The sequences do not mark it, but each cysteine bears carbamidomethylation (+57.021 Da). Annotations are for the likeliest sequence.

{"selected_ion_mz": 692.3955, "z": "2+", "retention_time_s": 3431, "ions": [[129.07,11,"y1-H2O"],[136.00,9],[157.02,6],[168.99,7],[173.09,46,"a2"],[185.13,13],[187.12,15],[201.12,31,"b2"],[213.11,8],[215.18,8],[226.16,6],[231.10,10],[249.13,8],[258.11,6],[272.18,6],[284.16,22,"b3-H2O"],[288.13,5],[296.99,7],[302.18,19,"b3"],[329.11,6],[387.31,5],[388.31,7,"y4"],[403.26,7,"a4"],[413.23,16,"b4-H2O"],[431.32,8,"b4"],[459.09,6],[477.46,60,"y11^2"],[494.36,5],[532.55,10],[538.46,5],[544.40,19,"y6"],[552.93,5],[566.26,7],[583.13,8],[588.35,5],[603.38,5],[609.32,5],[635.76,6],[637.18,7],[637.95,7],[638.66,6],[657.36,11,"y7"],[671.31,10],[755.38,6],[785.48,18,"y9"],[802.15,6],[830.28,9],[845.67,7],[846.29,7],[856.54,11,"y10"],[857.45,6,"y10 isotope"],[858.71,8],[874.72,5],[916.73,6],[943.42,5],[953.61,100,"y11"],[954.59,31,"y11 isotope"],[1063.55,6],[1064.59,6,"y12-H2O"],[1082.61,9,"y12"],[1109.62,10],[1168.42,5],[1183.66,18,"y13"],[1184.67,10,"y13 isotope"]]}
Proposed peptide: SITEPAGALGVAGIK [99%]
Mods: none | Molecular formula: C61H106N16O20 | Monoisotopic mass: 1382.7769 Da | Precursor mass error: -0.3 ppm | Cleavages seen: 8 of 14 | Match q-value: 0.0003 | Neutral mass: 1382.776 Da | Stretches of unproven order: S1-I2, G7-A8, G10-V11, A12-K15

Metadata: Digestion protease: trypsin. Mass spectrometer: Orbitrap Fusion. Fragmentation method: HCD. Fragment masses are of low resolution, good to about 0.5 m/z.